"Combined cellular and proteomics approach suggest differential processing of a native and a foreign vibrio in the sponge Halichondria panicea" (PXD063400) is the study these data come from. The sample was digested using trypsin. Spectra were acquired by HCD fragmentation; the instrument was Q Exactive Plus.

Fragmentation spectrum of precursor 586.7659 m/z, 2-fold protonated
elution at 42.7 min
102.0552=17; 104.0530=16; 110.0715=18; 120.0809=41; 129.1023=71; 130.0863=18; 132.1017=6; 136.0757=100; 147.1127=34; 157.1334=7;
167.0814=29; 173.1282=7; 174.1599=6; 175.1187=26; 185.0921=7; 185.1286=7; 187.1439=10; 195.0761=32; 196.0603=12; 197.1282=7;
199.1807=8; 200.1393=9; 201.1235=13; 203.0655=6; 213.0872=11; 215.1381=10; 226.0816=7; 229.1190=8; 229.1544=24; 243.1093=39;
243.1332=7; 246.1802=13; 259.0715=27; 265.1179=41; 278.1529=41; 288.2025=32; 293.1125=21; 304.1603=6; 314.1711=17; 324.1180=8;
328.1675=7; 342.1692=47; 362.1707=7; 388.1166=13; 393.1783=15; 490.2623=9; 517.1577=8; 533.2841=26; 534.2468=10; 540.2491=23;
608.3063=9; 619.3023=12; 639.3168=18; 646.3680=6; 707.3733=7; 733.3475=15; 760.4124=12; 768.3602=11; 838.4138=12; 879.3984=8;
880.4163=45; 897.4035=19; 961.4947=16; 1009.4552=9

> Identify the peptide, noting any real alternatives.
YEFNESDLR [99%]

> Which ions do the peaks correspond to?
y1: 175.1187
y2: 288.2025
y4: 490.2623
y5: 619.3023
y6: 733.3475
y7: 880.4163
y8: 1009.4552
b2: 293.1125
a2: 265.1179
Imm-E: 102.0552
Imm-F: 120.0809
Imm-Y: 136.0757